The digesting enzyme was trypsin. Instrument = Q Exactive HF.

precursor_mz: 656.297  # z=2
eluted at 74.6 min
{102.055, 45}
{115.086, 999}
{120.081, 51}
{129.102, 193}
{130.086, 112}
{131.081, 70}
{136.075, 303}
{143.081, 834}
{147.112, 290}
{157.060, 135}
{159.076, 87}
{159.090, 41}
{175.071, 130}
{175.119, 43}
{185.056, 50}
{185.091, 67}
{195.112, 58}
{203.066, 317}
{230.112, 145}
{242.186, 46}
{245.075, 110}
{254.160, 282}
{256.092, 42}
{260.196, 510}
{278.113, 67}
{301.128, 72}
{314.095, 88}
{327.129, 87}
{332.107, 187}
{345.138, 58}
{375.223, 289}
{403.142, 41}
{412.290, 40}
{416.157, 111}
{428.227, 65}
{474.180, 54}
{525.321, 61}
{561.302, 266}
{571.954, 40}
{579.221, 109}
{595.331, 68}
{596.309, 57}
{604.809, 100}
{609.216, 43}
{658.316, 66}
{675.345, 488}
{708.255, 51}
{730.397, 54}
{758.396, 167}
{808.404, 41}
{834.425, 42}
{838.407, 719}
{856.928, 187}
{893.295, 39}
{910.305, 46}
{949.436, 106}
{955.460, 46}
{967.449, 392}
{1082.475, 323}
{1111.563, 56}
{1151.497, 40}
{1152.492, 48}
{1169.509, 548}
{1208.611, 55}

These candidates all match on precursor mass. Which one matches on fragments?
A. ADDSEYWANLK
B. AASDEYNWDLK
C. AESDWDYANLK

AASDEYNWDLK, listed as B.

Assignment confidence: 99%
Interpreted peaks: imm E at 102.055, a2 at 115.086, y1-H2O at 129.102, y1-NH3 at 130.086, int. AS-CO at 131.081, imm Y at 136.075, b2 at 143.081, y1 at 147.112, int. AS at 159.076, imm W at 159.090, int. SD-CO at 175.071, int. SD-H2O at 185.056, int. SD at 203.066, b3 at 230.112, y2-H2O at 242.186, int. DE at 245.075, y2 at 260.196, int. YN at 278.113, int. NW at 301.128, int. SDE-H2O at 314.095, b4-H2O at 327.129, int. SDE at 332.107, b4 at 345.138, y3 at 375.223, int. ASDE at 403.142, int. NWD at 416.157, b5 at 474.180, y4 at 561.302, int. YNWD at 579.221, y5-NH3 at 658.316, y5 at 675.345, y6 at 838.407, y7-H2O at 949.436, y7 at 967.449, y8 at 1082.475, y9-H2O at 1151.497, y9-H2O iso1 at 1152.492, y9 at 1169.509